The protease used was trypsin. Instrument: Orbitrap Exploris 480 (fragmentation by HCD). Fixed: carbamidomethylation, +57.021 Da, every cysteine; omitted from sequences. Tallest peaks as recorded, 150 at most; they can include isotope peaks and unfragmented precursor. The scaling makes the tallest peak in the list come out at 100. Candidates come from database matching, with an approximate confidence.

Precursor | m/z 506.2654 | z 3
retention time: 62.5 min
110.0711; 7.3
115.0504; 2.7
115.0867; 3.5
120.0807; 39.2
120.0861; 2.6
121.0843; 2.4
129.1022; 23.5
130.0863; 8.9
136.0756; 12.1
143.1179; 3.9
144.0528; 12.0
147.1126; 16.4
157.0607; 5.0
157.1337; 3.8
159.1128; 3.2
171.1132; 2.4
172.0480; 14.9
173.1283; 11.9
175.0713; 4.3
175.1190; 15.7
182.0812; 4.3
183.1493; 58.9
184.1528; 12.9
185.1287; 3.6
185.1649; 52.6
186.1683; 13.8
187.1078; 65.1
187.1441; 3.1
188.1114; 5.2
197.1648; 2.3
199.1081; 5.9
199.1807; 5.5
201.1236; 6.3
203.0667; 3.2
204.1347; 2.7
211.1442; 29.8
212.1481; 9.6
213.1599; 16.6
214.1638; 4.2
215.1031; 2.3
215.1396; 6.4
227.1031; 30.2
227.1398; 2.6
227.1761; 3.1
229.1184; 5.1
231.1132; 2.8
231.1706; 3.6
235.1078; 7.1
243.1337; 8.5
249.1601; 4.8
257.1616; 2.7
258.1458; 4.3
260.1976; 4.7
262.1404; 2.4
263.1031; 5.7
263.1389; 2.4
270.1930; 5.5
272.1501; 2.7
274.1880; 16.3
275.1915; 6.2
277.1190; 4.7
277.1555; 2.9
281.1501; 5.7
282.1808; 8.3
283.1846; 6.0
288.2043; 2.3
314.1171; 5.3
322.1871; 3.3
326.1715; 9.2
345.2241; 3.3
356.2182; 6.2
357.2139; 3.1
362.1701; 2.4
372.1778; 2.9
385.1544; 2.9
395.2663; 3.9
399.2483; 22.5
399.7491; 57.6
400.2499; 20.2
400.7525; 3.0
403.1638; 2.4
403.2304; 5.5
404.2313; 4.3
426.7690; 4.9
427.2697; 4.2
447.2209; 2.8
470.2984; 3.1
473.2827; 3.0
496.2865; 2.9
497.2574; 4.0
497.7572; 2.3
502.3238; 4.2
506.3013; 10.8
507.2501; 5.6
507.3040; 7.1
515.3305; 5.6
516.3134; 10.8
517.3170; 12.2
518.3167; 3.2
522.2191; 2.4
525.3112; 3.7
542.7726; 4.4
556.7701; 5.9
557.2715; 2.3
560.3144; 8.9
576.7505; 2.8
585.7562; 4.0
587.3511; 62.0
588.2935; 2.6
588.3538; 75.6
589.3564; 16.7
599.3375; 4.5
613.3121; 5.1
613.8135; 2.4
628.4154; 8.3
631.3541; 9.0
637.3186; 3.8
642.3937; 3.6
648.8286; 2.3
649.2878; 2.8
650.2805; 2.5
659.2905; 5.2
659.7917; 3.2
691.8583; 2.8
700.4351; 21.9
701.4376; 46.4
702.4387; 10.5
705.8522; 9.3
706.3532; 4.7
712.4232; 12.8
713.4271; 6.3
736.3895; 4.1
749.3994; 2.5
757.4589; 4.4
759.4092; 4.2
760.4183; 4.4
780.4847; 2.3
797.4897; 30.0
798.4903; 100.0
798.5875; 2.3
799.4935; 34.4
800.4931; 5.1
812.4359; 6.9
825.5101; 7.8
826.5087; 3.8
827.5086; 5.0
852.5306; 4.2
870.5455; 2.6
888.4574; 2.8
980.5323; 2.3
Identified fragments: 175.1190 (y1+); 257.1616 (y2-NH3+); 272.1501 (y5-NH3++); 274.1880 (y2+); 275.1915 (y2+ isotope); 314.1171 (b3-H2O+); 345.2241 (y3+); 385.1544 (b4-H2O+); 403.1638 (b4+); 473.2827 (y4+); 560.3144 (y5+); 631.3541 (y6+); 759.4092 (y7+); 888.4574 (y8+)
Peptide matches:
1. EAMAIIEQASQAVR, probable
Modifications: none | Calculated monoisotopic mass: 1515.7715 Da | Mass error: +1.9 ppm | Matched intensity: 6% | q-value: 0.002 | Order not fixed by the main ion series: E1-A4
Probable second peptide in the scan: IVPLALEVR (2+, m/z 505.32): 213.1599 (b2+); 403.2304 (y3+); 516.3134 (y4+); 587.3511 (y5+); 700.4351 (y6+); 797.4897 (y7+)